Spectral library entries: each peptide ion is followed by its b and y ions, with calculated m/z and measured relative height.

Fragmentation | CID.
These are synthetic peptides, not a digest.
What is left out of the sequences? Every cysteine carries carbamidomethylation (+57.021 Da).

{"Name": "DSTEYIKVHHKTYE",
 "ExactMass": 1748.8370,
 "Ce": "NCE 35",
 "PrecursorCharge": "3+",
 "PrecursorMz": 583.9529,
 "mzs": [203.066,304.114,311.124,339.166,407.696,412.171,419.203,433.157,457.230,468.737,521.277,537.267,540.266,577.819,596.220,605.796,659.351,669.844,677.325,709.304,720.367,723.872,774.396,801.899,814.384,817.912,837.399,913.453,936.467,1041.548,1073.526,1154.632,1210.585,1317.695,1338.680],
 "intensities": [48,13,50,62,62,26,9,33,66,24,196,48,241,42,25,20,999,47,166,36,50,852,865,196,62,23,9,36,21,6,12,1,2,1,1],
 "annotation": ["b2","b3","y2","y5²⁺","y6²⁺","y3","b7²⁺","b4","y7²⁺","b8²⁺","y8²⁺","b9²⁺","y4","y9²⁺","b5","b10²⁺","y10²⁺","b11²⁺","y5","b6","b12²⁺","y11²⁺","y12²⁺","b13²⁺","y6","y13²⁺","b7","y7","b8","y8","b9","y9","b10","y10","b11"]}

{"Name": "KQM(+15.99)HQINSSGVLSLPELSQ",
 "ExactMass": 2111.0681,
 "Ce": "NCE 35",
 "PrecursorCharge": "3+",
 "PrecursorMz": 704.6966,
 "mzs": [234.108,257.161,271.131,335.160,347.193,391.703,404.196,448.724,476.235,492.240,535.756,541.255,564.267,573.288,613.801,669.314,670.343,686.372,713.859,770.401,773.404,782.398,818.927,854.947,883.449,886.488,896.441,928.465,939.991,983.473,983.507,985.556,992.494,1042.578,1070.505,1127.526,1129.610,1216.642,1226.595,1330.685,1339.679,1426.711,1443.769,1539.795],
 "intensities": [65,2,1,3,24,8,4,14,6,15,15,11,20,414,273,31,347,258,143,865,89,9,32,11,321,78,15,12,999,997,997,31,59,11,3,2,4,5,2,2,1,1,1,3],
 "annotation": ["y2","b2","b4²⁺","b5²⁺","y3","b6²⁺","b3","b7²⁺","y4","b8²⁺","b9²⁺","b4","b10²⁺","y5","b11²⁺","b5","b12²⁺","y6","b13²⁺","b14²⁺","y7","b6","b15²⁺","y16²⁺","b16²⁺","y8","b7","y17²⁺","b17²⁺","b8","b18²⁺","y9","y18²⁺","y10","b9","b10","y11","y12","b11","y13","b12","b13","y14","b14"]}

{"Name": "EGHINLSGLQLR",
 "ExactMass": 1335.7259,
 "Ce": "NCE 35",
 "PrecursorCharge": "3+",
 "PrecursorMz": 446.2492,
 "mzs": [144.605,162.569,175.119,187.071,208.634,219.111,265.176,276.132,288.203,293.687,324.130,332.674,337.203,376.190,393.745,404.701,416.262,437.214,461.243,507.309,525.272,529.346,551.257,575.838,581.814,586.367,604.349,664.341,673.399,751.373,786.483,808.395,921.479,1049.537],
 "intensities": [6,2,65,23,35,7,71,8,187,193,91,149,251,467,33,97,638,227,196,8,90,147,62,16,52,999,17,179,154,79,2,105,10,4],
 "annotation": ["y2²⁺","b3²⁺","y1","b2","y3²⁺","b4²⁺","y4²⁺","b5²⁺","y2","y5²⁺","b3","b6²⁺","y6²⁺","b7²⁺","y7²⁺","b8²⁺","y3","b4","b9²⁺","y9²⁺","b10²⁺","y4","b5","y10²⁺","b11²⁺","y5","y11²⁺","b6","y6","b7","y7","b8","b9","b10"]}

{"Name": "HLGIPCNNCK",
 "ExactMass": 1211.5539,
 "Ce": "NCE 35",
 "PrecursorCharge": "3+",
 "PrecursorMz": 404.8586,
 "mzs": [126.079,147.113,154.075,211.097,211.132,251.150,259.658,268.118,307.143,308.172,339.673,396.660,396.695,421.186,421.256,453.716,481.713,518.309,535.229,538.255,678.339,695.260,792.313,792.382,962.418],
 "intensities": [1,13,1,4,4,24,34,125,10,13,135,999,999,610,610,11,8,28,203,9,19,39,16,16,1],
 "annotation": ["b2²⁺","y1","y2²⁺","y3²⁺","b4²⁺","b2","b5²⁺","y4²⁺","y2","b3","b6²⁺","y6²⁺","b7²⁺","y3","b4","b8²⁺","y8²⁺","b5","y4","y9²⁺","b6","y5","y6","b7","y8"]}

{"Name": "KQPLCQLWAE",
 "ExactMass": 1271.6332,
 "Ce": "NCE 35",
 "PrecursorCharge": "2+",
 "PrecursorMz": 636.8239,
 "mzs": [219.098,257.161,314.168,354.214,378.197,405.177,434.739,467.298,518.261,527.779,563.297,627.328,646.320,755.387,806.350,868.471,919.434,1016.487,1054.550,1125.587,1144.546],
 "intensities": [267,116,1,5,1,262,13,225,138,303,990,297,53,135,241,599,16,866,999,246,12],
 "annotation": ["y2","b2","b5²⁺","b3","b6²⁺","y3","b7²⁺","b4","y4","b8²⁺","b9²⁺","b5","y5","b6","y6","b7","y7","y8","b8","b9","y9"]}

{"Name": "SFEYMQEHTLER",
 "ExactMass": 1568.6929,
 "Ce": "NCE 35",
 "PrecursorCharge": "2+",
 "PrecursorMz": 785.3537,
 "mzs": [235.108,304.162,364.150,392.701,417.246,456.730,518.293,522.251,527.214,577.235,603.782,655.352,658.254,668.304,698.298,741.838,912.453,915.355,1043.494,1052.414,1153.462,1206.557,1266.546,1335.600,1395.589],
 "intensities": [106,75,227,2,172,28,522,126,163,9,908,899,106,515,5,118,999,143,925,308,151,411,132,164,200],
 "annotation": ["b2","y2","b3","y6²⁺","y3","y7²⁺","y4","y8²⁺","b4","b9²⁺","y9²⁺","y5","b5","y10²⁺","b11²⁺","y11²⁺","y7","b7","y8","b8","b9","y9","b10","y10","b11"]}

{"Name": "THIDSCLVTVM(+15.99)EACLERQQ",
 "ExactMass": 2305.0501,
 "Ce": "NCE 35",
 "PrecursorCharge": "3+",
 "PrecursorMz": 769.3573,
 "mzs": [216.122,234.116,239.114,275.135,337.185,352.198,357.647,414.189,417.200,431.236,463.724,467.225,514.247,517.240,554.257,560.279,590.758,637.299,640.292,673.363,690.816,701.821,714.288,737.339,740.350,817.355,827.372,833.393,873.897,904.431,926.440,938.418,977.937,1027.488,1033.473,1034.479,1103.008,1126.556,1180.509,1273.592,1279.577,1380.625,1402.634,1473.671,1479.693,1746.786],
 "intensities": [2,8,23,114,24,17,51,233,62,796,57,57,53,37,45,291,62,120,142,237,125,134,124,559,169,170,99,214,183,141,227,999,36,119,52,99,40,115,91,17,65,34,24,26,10,2],
 "annotation": ["y3²⁺","b4²⁺","b2","y2","y5²⁺","b3","b6²⁺","b7²⁺","y6²⁺","y3","b8²⁺","b4","b9²⁺","y8²⁺","b5","y4","y9²⁺","b11²⁺","y10²⁺","y5","y11²⁺","b12²⁺","b6","b13²⁺","y12²⁺","b14²⁺","b7","y6","b15²⁺","y7","b8","b16²⁺","y16²⁺","b9","y8","y17²⁺","y18²⁺","b10","y9","b11","y10","y11","b12","b13","y12","b15"]}